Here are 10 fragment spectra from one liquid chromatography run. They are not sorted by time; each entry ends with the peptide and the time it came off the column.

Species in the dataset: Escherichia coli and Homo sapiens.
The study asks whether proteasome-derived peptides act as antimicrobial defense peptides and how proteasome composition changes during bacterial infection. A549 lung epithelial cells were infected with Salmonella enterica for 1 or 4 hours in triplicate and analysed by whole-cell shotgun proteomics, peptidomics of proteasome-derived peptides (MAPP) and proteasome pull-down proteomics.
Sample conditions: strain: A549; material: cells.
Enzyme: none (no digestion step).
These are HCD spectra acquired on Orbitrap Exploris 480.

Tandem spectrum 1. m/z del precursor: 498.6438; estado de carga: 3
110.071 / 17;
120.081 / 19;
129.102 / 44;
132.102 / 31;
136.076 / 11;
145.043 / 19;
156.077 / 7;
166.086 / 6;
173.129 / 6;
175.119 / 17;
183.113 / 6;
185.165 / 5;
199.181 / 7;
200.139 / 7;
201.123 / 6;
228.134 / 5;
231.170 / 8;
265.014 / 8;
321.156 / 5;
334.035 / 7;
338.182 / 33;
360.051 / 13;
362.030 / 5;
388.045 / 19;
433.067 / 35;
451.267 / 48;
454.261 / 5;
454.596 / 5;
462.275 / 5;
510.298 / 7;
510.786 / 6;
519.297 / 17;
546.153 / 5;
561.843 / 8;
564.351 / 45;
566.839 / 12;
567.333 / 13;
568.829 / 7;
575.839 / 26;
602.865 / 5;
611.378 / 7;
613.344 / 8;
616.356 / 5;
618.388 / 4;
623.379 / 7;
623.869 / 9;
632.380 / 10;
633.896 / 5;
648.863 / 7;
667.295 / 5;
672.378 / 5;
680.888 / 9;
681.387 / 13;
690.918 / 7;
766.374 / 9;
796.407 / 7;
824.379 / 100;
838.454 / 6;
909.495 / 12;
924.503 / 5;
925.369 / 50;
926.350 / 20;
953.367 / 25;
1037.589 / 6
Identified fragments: 132.10 (y1); 231.17 (y2); 633.90 (y11(2+)); 690.92 (y12(2+)); 228.13 (b2); 613.34 (b5); 838.45 (b7); 909.50 (b8); 1037.59 (b9); 519.30 (b9(2+)); 575.84 (b10(2+)); 632.38 (b11(2+)); 510.79 (b9-NH3(2+)); 566.84 (b10-H2O(2+)); 567.33 (b10-NH3(2+)); 623.38 (b11-H2O(2+)); 623.87 (b11-NH3(2+)); 200.14 (a2)
Interpretation: INTRQPQAKIIVL (prob. 0.99)
RT (min): 51.2

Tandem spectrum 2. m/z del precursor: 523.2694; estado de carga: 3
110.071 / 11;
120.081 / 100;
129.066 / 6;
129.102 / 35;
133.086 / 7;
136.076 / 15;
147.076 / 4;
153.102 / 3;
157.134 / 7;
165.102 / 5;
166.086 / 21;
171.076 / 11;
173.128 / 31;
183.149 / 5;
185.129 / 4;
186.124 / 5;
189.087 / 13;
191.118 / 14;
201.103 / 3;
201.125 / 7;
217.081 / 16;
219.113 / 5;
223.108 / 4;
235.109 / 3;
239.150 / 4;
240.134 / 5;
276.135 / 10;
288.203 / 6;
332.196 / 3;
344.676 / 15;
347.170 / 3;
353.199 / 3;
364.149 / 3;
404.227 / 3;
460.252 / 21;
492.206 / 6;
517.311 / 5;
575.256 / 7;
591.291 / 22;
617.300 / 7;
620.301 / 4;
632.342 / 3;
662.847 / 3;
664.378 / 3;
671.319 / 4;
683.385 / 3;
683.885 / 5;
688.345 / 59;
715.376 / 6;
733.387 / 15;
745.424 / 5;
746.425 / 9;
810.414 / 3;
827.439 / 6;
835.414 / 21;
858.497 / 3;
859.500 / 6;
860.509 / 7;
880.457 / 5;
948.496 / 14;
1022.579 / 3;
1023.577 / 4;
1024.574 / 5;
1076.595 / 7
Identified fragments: 288.20 (y2); 460.25 (y4); 591.29 (y5); 688.35 (y6); 344.68 (y6(2+)); 835.41 (y7); 948.50 (y8); 1076.60 (y9); 217.08 (b2); 364.15 (b3); 492.21 (b4); 620.30 (b5); 733.39 (b6); 880.46 (b7); 671.32 (y6-NH3); 715.38 (b6-H2O); 189.09 (a2); 276.14 (internal-FQ); 404.23 (internal-FQK); 517.31 (internal-FQKI); 120.08 (imm. F)
Interpretation: TDFQKIFPMGDRL (prob. 0.99)
RT (min): 69.8

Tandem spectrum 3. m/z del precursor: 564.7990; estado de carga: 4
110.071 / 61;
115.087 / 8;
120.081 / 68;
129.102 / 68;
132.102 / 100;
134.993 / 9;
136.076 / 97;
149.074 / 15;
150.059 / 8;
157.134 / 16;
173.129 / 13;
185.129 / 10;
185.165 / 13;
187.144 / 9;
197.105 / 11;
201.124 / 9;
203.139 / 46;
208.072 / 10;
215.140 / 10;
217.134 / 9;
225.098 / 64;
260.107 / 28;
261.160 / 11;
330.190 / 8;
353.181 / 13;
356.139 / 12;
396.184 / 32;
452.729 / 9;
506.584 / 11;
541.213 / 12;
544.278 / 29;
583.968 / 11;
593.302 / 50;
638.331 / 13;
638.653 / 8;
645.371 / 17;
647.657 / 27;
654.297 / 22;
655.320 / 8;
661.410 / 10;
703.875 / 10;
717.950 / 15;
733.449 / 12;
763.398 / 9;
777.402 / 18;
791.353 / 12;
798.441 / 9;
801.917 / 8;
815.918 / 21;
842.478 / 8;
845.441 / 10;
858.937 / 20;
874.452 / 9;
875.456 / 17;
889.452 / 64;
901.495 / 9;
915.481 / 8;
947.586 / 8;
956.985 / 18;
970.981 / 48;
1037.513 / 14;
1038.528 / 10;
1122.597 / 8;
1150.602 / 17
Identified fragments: 132.10 (y1); 203.14 (y2); 225.10 (b2); 356.14 (b3); 541.21 (b5); 654.30 (b6); 791.35 (b7); 396.18 (b7(2+)); 452.73 (b8(2+)); 506.58 (b14(3+)); 815.92 (b15(2+)); 544.28 (b15(3+)); 889.45 (b16(2+)); 593.30 (b16(3+)); 970.98 (b17(2+)); 647.66 (b17(3+)); 185.13 (y2-H2O); 197.11 (a2); 261.16 (internal-LF); 110.07 (imm. H); 120.08 (imm. F); 136.08 (imm. Y)
Interpretation: SHMNALHLGSQANRLFYLAL (prob. 0.99)
RT (min): 76.5

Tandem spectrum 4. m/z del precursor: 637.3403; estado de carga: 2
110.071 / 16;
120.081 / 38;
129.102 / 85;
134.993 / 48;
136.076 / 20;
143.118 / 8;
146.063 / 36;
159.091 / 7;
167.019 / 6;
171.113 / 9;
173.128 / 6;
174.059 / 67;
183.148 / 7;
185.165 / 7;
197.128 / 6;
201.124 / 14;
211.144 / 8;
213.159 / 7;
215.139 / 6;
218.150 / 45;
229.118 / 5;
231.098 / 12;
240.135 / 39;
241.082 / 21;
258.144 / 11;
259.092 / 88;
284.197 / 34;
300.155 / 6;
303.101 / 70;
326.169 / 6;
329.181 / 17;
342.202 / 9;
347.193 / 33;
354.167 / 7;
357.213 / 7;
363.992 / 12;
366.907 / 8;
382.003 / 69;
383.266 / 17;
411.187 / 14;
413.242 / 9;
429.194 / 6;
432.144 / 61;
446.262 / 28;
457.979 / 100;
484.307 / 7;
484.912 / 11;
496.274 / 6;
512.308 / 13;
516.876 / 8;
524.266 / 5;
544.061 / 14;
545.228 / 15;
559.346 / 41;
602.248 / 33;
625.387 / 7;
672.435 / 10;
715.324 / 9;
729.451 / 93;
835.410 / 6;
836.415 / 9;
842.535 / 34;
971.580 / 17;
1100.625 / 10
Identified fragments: 218.15 (y2); 347.19 (y3); 446.26 (y4); 559.35 (y5); 672.44 (y6); 729.45 (y7); 842.54 (y8); 971.58 (y9); 1100.63 (y10); 174.06 (b1); 303.10 (b2); 432.14 (b3); 545.23 (b4); 602.25 (b5); 201.12 (y2-NH3); 329.18 (y3-H2O); 146.06 (a1); 143.12 (internal-IG-CO); 171.11 (internal-IG); 185.17 (internal-LV-CO); 213.16 (internal-LV); 229.12 (internal-VE); 231.10 (internal-EE-CO); 240.14 (internal-EK-H2O); 241.08 (internal-EE-H2O); 258.14 (internal-EK); 259.09 (internal-EE); 284.20 (internal-IGI); 300.16 (internal-EIG); 342.20 (internal-LVE); 357.21 (internal-VEK); 383.27 (internal-GILV); 413.24 (internal-EIGI)
Interpretation: (ac)-MEEIGILVEKA (prob. 0.99)
RT (min): 96.2

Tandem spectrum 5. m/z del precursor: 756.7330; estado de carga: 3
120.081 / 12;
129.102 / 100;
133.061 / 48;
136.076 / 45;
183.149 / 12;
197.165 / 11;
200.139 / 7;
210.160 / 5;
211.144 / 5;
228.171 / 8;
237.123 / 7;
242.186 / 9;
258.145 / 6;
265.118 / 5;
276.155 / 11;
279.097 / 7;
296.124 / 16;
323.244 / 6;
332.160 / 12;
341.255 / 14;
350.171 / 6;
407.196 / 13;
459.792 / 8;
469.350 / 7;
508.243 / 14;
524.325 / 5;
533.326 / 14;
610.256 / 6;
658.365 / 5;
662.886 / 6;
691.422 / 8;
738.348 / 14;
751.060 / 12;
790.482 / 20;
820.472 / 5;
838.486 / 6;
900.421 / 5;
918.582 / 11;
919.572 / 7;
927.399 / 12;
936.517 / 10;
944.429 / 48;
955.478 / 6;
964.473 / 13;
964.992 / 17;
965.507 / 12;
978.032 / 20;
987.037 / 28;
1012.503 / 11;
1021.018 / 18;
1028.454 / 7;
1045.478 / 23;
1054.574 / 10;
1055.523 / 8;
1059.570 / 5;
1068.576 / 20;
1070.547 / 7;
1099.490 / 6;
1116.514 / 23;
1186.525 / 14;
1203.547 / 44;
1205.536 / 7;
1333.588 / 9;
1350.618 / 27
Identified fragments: 133.06 (y1); 296.12 (y2); 944.43 (y7); 1045.48 (y8); 1116.51 (y9); 1203.55 (y10); 1350.62 (y11); 900.42 (y15(2+)); 964.47 (y16(2+)); 1021.02 (y17(2+)); 1070.55 (y18(2+)); 228.17 (b2); 341.26 (b3); 469.35 (b4); 790.48 (b7); 918.58 (b8); 459.79 (b8(2+)); 533.33 (b9(2+)); 662.89 (b12(2+)); 936.52 (b16(2+)); 987.04 (b17(2+)); 1068.58 (b18(2+)); 279.10 (y2-NH3); 927.40 (y7-NH3); 1028.45 (y8-NH3); 1099.49 (y9-NH3); 1186.53 (y10-NH3); 1333.59 (y11-NH3); 1012.50 (y17-NH3(2+)); 210.16 (b2-H2O); 211.14 (b2-NH3); 323.24 (b3-H2O); 524.33 (b9-H2O(2+)); 978.03 (b17-H2O(2+)); 1059.57 (b18-H2O(2+)); 751.06 (prec-NH3(3+)); 200.14 (internal-AK); 237.12 (internal-TY-CO); 242.19 (internal-IK); 265.12 (internal-TY); 407.20 (internal-FSAT); 120.08 (imm. F); 136.08 (imm. Y)
Interpretation: KVIKSYAKFSATPRYMTYN (prob. 0.99)
RT (min): 40.1

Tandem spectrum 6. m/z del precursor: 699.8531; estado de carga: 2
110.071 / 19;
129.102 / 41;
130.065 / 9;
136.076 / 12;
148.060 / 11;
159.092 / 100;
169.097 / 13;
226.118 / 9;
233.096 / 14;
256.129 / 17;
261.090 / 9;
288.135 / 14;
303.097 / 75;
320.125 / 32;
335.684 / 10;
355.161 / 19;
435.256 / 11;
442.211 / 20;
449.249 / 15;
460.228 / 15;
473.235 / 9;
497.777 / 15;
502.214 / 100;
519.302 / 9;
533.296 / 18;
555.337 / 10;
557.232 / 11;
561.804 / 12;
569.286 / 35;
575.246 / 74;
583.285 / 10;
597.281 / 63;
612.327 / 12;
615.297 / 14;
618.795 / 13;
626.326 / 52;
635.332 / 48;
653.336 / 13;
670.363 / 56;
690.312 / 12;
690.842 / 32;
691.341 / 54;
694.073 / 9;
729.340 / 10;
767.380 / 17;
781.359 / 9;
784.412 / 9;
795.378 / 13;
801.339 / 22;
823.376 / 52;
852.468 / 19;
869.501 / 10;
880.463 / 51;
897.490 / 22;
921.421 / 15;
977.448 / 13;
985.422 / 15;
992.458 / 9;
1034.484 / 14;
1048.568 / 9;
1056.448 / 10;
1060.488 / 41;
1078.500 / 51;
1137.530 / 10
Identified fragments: 148.06 (y1); 502.21 (y5); 615.30 (y6); 729.34 (y7); 555.34 (b4); 670.36 (b5); 784.41 (b6); 897.49 (b7); 449.25 (b7(2+)); 497.78 (b8(2+)); 533.30 (b9(2+)); 561.80 (b10(2+)); 626.33 (b11(2+)); 653.34 (b5-NH3); 767.38 (b6-NH3); 880.46 (b7-NH3); 869.50 (a7); 690.84 (prec-H2O(2+)); 691.34 (prec-NH3(2+)); 226.12 (internal-PAG); 355.16 (internal-PAGE)
Interpretation: RRIEDNLPAGEE (prob. 0.99)
Probably co-isolated: MEKAHPEPGTWD [z=2] - 261.09 (b2); 320.13 (y2); 575.25 (y5); 597.28 (b5); 801.34 (y7); 823.38 (b7); 977.45 (b9); 1078.50 (b10); 1137.53 (y10)
RT (min): 29.1

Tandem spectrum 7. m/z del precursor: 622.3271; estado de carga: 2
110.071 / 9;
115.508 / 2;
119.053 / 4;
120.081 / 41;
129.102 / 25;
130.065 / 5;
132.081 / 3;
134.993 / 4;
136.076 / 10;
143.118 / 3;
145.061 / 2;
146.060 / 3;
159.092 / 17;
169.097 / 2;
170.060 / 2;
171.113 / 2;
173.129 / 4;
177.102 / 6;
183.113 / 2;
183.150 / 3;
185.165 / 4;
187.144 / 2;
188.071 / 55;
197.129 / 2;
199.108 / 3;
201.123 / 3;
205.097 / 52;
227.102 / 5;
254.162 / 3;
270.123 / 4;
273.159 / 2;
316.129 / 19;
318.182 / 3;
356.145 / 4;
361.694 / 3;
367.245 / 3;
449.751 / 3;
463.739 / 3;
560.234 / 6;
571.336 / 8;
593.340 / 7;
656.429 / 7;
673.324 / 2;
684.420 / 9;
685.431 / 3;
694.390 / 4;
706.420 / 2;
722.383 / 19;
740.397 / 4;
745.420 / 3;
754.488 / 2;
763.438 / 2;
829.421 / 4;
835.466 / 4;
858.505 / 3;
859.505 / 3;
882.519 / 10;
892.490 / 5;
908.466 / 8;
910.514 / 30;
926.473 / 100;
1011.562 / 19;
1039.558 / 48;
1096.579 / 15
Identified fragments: 560.23 (y4); 673.32 (y5); 829.42 (y6); 926.47 (y7); 463.74 (y7(2+)); 1096.58 (y9); 205.10 (b2); 318.18 (b3); 571.34 (b5); 684.42 (b6); 910.51 (b8); 1039.56 (b9); 316.13 (y2-H2O); 908.47 (y7-H2O); 177.10 (a2); 656.43 (a6); 882.52 (a8); 1011.56 (a9); 143.12 (internal-GL-CO); 171.11 (internal-GL); 199.11 (internal-PE-CO); 227.10 (internal-PE); 254.16 (internal-PR); 356.15 (internal-PEE); 367.25 (internal-LPR); 593.34 (internal-PRLPE); 722.38 (internal-PRLPEE); 120.08 (imm. F); 159.09 (imm. W)
Interpretation: FGLPRLPEEW (prob. 0.99)
RT (min): 80.5

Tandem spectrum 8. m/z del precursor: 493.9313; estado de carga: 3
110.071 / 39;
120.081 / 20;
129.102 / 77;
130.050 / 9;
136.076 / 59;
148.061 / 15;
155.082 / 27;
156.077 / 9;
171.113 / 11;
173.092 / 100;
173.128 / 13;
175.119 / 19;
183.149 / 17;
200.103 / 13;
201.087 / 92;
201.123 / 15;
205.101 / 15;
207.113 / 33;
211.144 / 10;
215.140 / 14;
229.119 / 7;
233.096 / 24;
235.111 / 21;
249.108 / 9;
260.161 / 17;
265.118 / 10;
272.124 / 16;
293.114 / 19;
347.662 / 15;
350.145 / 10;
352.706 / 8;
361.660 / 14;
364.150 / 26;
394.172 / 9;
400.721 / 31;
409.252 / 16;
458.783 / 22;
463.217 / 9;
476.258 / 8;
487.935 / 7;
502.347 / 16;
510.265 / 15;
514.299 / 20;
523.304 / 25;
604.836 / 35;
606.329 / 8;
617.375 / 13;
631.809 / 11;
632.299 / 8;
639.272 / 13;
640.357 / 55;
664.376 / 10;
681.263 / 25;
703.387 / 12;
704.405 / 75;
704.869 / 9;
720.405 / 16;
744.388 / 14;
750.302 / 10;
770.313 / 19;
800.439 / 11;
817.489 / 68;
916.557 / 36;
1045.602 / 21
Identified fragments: 175.12 (y1); 502.35 (y4); 617.38 (y5); 704.41 (y6); 352.71 (y6(2+)); 817.49 (y7); 409.25 (y7(2+)); 916.56 (y8); 458.78 (y8(2+)); 1045.60 (y9); 523.30 (y9(2+)); 604.84 (y10(2+)); 640.36 (y11(2+)); 704.87 (y12(2+)); 201.09 (b2); 272.12 (b3); 514.30 (y9-H2O(2+)); 173.09 (a2); 173.13 (internal-LS-CO); 201.12 (internal-LS); 229.12 (internal-EV); 265.12 (internal-YE-CO); 293.11 (internal-YE); 364.15 (internal-EAY); 463.22 (internal-AYEV); 136.08 (imm. Y)
Interpretation: AEAYEVLSDAKKR (prob. 0.99)
RT (min): 31.6

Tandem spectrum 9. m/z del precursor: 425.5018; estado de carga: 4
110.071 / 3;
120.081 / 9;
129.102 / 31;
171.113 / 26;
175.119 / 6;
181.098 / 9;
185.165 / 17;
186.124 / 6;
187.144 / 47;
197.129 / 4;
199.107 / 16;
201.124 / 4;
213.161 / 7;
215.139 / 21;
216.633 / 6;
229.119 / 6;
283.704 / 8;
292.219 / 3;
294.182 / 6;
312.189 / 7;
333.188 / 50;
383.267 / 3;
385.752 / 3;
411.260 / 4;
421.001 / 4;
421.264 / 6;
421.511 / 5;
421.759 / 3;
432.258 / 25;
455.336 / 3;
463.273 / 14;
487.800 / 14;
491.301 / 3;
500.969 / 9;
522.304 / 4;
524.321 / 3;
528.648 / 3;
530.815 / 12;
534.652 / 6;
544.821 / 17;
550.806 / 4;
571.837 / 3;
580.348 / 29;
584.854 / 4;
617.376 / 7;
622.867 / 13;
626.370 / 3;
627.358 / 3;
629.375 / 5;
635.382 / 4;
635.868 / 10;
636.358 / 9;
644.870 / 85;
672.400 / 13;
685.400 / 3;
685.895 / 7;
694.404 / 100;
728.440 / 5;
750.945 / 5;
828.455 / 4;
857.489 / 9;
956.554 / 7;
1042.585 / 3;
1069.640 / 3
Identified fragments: 175.12 (y1); 333.19 (y3); 432.26 (y4); 216.63 (y4(2+)); 617.38 (y6); 530.82 (y10(2+)); 580.35 (y11(2+)); 644.87 (y12(2+)); 694.40 (y13(2+)); 463.27 (y13(3+)); 750.95 (y14(2+)); 500.97 (y14(3+)); 534.65 (y15(3+)); 199.11 (b2); 312.19 (b3); 411.26 (b4); 956.55 (y9-NH3); 522.30 (y10-NH3(2+)); 571.84 (y11-NH3(2+)); 635.87 (y12-H2O(2+)); 636.36 (y12-NH3(2+)); 685.40 (y13-H2O(2+)); 685.90 (y13-NH3(2+)); 181.10 (b2-H2O); 294.18 (b3-H2O); 171.11 (a2); 383.27 (a4); 421.00 (prec-H2O(4+)); 185.17 (internal-LV-CO); 186.12 (internal-GK); 187.14 (internal-TL-CO); 197.13 (internal-TL-H2O); 201.12 (internal-SL); 213.16 (internal-LV); 215.14 (internal-TL); 229.12 (internal-VE)
Interpretation: PTLVEVSRSLGKVGTR (prob. 0.99)
RT (min): 49.1

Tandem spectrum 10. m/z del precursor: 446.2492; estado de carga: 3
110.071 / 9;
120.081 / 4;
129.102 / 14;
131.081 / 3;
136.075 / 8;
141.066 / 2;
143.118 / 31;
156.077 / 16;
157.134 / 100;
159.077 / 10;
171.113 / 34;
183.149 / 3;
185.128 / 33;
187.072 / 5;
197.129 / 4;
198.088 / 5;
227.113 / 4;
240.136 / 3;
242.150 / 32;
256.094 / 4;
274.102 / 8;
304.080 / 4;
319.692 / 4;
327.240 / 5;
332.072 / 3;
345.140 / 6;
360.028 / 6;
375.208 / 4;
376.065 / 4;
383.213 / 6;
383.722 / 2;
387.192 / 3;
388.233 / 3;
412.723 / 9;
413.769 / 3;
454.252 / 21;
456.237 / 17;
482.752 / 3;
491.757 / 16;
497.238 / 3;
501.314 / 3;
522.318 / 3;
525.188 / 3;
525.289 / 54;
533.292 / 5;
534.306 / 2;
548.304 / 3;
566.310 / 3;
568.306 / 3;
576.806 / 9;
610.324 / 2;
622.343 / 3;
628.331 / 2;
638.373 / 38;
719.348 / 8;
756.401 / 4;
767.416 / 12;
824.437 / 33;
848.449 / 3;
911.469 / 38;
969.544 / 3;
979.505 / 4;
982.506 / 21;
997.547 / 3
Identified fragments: 156.08 (y1); 227.11 (y2); 383.21 (y3); 454.25 (y4); 525.29 (y5); 638.37 (y6); 319.69 (y6(2+)); 767.42 (y7); 824.44 (y8); 412.72 (y8(2+)); 911.47 (y9); 456.24 (y9(2+)); 982.51 (y10); 491.76 (y10(2+)); 548.30 (y11(2+)); 576.81 (y12(2+)); 185.13 (b2); 242.15 (b3); 375.21 (y7-H2O(2+)); 482.75 (y10-H2O(2+)); 157.13 (a2); 131.08 (internal-AS-CO); 141.07 (internal-AS-H2O); 143.12 (internal-LG-CO); 159.08 (internal-AS); 171.11 (internal-LG); 187.07 (internal-GE); 256.09 (internal-SGE-H2O); 274.10 (internal-SGE); 345.14 (internal-ASGE); 110.07 (imm. H)
Interpretation: ALGLASGELAARAH (prob. 0.99)
RT (min): 42.2